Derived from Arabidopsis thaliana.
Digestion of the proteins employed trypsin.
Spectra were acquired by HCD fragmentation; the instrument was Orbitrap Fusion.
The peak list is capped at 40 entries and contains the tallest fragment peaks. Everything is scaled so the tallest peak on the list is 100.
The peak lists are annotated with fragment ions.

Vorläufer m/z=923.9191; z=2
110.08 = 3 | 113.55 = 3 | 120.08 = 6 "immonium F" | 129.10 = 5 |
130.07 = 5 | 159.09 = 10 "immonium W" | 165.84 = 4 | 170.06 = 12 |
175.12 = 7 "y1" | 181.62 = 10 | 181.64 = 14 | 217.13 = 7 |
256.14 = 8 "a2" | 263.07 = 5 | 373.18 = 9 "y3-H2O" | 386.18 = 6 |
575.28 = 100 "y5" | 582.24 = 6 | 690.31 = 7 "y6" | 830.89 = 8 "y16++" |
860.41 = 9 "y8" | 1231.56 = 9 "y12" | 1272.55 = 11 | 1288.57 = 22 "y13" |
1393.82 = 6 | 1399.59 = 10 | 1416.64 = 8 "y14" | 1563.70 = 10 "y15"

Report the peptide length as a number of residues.
Number of residues: 17.

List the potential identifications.
WPFQGGGEQGLDPSSER 99%

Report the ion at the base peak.
The ion y5 accounts for m/z 575.28: the last 5 residues (PSSER), charge 1+.

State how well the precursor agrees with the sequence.
m/z calculated: 923.9214. Resulting error: -2.5 ppm.

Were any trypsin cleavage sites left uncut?
No missed cleavages.

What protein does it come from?
Clp protease adapter protein ClpF, chloroplastic (CLPF, Q67Y99), residues 70 to 86; number of other genes with the same peptide: 5.